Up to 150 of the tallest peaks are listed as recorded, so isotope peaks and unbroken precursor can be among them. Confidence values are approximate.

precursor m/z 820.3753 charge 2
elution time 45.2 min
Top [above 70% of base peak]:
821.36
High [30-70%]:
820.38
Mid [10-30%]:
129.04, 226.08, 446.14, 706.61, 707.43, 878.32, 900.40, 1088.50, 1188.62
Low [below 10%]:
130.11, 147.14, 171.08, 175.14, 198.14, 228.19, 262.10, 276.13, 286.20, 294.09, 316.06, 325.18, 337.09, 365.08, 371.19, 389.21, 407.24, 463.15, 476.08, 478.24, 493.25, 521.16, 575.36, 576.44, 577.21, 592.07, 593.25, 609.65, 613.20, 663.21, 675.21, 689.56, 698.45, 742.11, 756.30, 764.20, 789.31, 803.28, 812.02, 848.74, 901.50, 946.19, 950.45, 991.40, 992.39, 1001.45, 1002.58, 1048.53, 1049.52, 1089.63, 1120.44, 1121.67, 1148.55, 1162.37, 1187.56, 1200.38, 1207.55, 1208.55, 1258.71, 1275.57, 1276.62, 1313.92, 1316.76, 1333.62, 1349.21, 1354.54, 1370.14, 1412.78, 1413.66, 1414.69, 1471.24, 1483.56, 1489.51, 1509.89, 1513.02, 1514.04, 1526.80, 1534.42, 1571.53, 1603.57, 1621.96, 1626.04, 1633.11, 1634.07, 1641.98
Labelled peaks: 129.04 (y1-H2O), 147.14 (y1), 171.08 (b2), 262.10 (y2), 286.20 (b3), 463.15 (y4), 575.36 (y5-NH3), 592.07 (y5), 663.21 (y6), 764.20 (y7), 878.32 (y8), 991.40 (y9), 1048.53 (b10), 1120.44 (y10), 1207.55 (y11), 1354.54 (y12), 1526.80 (y14)
First choice: LGDFSELNTAESNDK
Assignment confidence: 99%
Competing matches: none close
Mods: none
Molecular formula: C68H106N18O29
Mass error: -0.8 ppm
Intensity explained: 16%
Bond coverage: 13 of 14
Observed mass: 1638.736 Da
Residues whose order the peaks leave open: S12-N13

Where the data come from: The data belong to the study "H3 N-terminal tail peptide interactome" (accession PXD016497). Derived from Xenopus laevis. Recorded for this sample: material: egg extract; extract: biotinylated H3.3 N-terminal tail peptide pull-down, streptavidin beads. Protein cleavage by trypsin. The instrument was Orbitrap Fusion, and the fragmentation method was HCD. MS2 resolution: low (0.5 m/z tolerance).